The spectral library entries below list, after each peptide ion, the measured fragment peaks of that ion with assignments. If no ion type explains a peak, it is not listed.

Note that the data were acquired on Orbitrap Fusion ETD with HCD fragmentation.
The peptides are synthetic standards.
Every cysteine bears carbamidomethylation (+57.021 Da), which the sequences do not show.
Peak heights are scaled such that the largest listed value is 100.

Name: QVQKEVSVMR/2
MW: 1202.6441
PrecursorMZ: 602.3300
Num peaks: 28
101.071 4 a1
175.119 7 y1
200.139 13 a2
210.124 6 b2-18
211.107 3 b2-17
228.134 7 b2
306.158 2 y2
338.183 5 b3-18
339.166 5 b3-17
356.193 3 b3
405.226 1 y3
424.736 4 y7^2+
479.760 9 y8-18^2+
480.253 7 y8-17^2+
488.769 4 y8^2+
492.260 13 y4
538.299 4 y9^2+
591.328 16 y5
593.324 90 parent-18^2+
593.818 100 parent-17^2+
596.302 4 b5-17
695.375 3 b6-17
702.361 1 y6-18
720.370 28 y6
848.464 21 y7
958.521 2 y8-18
959.495 4 y8-17
976.524 30 y8
Estimated confidence: very high, 99%

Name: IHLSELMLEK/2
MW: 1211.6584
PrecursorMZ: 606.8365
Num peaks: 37
102.055 2 E immonium
104.053 1 M immonium
110.071 17 H immonium
129.102 11 y1-18
130.086 6 y1-17
147.113 16 y1
223.155 25 a2
243.134 2 int(EL)
245.132 2 int(LM)
251.150 97 b2
258.144 14 y2-18
276.154 10 y2
330.165 8 int(LSE)
346.222 3 b3-18
364.234 26 b3
374.174 2 int(ELM)
389.239 14 y3
443.253 4 int(LSEL)
461.206 6 int(SELM)
467.227 1 int(HLSE)
487.254 1 int(ELML)
520.280 10 y4
541.289 7 y9-18^2+
550.293 91 y9^2+
562.297 1 b5-18
580.307 7 b5
633.364 8 y5
665.400 3 a6
693.392 8 b6
762.405 5 y6
796.439 2 a7
824.432 14 b7
831.427 2 y7-18
849.437 48 y7
944.513 3 y8-18
962.521 100 y8
1099.579 3 y9
Estimated confidence: very high, 99%

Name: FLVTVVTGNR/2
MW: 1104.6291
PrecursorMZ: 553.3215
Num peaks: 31
120.081 27 F immonium
173.129 5 int(VT-28)
175.119 3 y1
183.112 2 int(VT-18)
201.123 9 int(VT)
233.164 68 a2
261.159 77 b2
282.181 5 int(VTV-18)
300.191 1 int(VTV)
346.181 10 y3
360.227 11 b3
414.235 2 y8-18^2+
423.244 1 y8^2+
430.199 1 y4-17
443.264 14 b4-18
447.230 23 y4
461.276 7 b4
470.779 1 y9-18^2+
529.271 1 y5-17
532.350 1 a5
542.332 6 b5-18
544.312 3 parent-18^2+
546.298 57 y5
560.342 3 b5
645.365 34 y6
728.408 2 y7-18
746.415 100 y7
827.467 4 y8-18
828.452 1 y8-17
845.482 88 y8
958.568 5 y9
Estimated confidence: very high, 99%